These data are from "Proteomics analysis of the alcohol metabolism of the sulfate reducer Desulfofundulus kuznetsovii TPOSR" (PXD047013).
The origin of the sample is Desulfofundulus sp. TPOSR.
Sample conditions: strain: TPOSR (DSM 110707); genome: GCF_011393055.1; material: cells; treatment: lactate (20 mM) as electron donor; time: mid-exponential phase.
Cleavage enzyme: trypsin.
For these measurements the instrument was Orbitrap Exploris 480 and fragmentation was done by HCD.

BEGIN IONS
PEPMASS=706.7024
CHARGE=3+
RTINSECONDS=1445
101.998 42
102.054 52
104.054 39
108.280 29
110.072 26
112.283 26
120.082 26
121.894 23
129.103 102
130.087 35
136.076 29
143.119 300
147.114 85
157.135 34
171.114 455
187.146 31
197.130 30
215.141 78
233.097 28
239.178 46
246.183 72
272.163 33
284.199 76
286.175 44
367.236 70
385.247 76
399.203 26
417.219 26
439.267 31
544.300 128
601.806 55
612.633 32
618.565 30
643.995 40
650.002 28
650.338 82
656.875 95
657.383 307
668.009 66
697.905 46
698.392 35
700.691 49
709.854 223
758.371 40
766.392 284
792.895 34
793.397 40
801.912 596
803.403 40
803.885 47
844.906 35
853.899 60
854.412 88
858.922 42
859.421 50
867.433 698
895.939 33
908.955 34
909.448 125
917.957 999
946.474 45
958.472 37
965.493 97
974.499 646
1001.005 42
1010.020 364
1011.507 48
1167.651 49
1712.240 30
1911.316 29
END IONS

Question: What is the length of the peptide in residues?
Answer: The peptide is 18 residues long.

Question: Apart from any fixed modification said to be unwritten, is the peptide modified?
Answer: No, nothing to report.

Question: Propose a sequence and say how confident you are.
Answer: VALTMALSEDREQERELK [confident]

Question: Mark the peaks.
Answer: 147.114 = y1, 544.300 = y8^2+, 709.854 = y11^2+, 766.392 = y12^2+, 801.912 = y13^2+, 867.433 = y14^2+, 917.957 = y15^2+, 974.499 = y16^2+, 650.002 = y16^3+, 1010.020 = y17^2+, 171.114 = b2, 284.199 = b3, 385.247 = b4, 129.103 = y1-H2O, 130.087 = y1-NH3, 793.397 = y13-NH3^2+, 858.922 = y14-NH3^2+, 908.955 = y15-H2O^2+, 909.448 = y15-NH3^2+, 965.493 = y16-H2O^2+, 1001.005 = y17-H2O^2+, 367.236 = b4-H2O, 143.119 = a2, 187.146 = int(LT-CO), 197.130 = int(LT-H2O), 215.141 = int(LT), 233.097 = int(TM), 272.163 = int(ALS), 417.219 = int(ALTM), 104.054 = Imm-M, 859.421 = y14-NH3^2+ 13C